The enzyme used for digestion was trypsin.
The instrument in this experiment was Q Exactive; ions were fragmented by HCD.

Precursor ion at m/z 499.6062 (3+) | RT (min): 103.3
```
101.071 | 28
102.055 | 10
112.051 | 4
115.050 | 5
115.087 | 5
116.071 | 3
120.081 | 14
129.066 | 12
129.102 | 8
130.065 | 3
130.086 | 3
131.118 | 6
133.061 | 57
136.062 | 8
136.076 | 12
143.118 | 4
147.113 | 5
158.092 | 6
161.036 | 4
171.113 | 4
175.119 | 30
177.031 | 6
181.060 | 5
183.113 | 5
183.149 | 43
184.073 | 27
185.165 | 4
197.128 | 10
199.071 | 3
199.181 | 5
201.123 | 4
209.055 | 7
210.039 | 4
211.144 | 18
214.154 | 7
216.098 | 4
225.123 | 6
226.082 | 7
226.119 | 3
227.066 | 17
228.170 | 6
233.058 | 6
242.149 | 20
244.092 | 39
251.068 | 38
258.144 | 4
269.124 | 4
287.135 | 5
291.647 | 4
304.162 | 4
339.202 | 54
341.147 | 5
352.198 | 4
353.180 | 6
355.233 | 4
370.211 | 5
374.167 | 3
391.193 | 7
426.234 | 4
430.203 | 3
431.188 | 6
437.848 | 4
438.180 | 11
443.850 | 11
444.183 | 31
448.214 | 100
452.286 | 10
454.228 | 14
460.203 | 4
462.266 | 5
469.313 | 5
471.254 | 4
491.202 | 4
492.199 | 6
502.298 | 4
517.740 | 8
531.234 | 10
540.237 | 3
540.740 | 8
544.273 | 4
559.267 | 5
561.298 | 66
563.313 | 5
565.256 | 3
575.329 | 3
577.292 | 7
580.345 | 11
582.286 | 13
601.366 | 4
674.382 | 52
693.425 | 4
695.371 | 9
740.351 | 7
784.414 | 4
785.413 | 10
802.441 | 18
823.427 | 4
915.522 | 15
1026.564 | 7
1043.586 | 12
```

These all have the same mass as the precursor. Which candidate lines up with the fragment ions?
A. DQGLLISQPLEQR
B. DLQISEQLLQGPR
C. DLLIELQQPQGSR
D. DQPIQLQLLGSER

Best fit: D
Tally of matched b and y ions: 2 for A, 1 for B, 2 for C and 15 for D.

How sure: high
What each peak is:
448.21  y4
561.30  y5
339.20  int QPI
674.38  y6
183.15  int PI-CO
244.09  b2
175.12  y1
101.07  Q immonium
242.15  int IQ
802.44  y7
211.14  int PI
227.07  b2-NH3
915.52  y8
454.23  b4
582.29  b5
1043.59  y9
580.35  int PIQLQ
452.29  int PIQL
102.06  E immonium
785.41  y7-NH3
695.37  b6
391.19  y3
226.08  b2-H2O
214.15  int IQ-CO
1026.56  y9-NH3
431.19  y4-NH3
158.09  y1-NH3
341.15  b3
370.21  int QLQ
287.14  y2-NH3
426.23  a4
823.43  b7
143.12  int LG-CO
258.14  int LGS
544.27  y5-NH3
355.23  int IQL
304.16  y2
216.10  a2
693.43  int PIQLQL
171.11  int LG
565.26  b5-NH3
430.20  y4-H2O
226.12  int QP
374.17  y3-NH3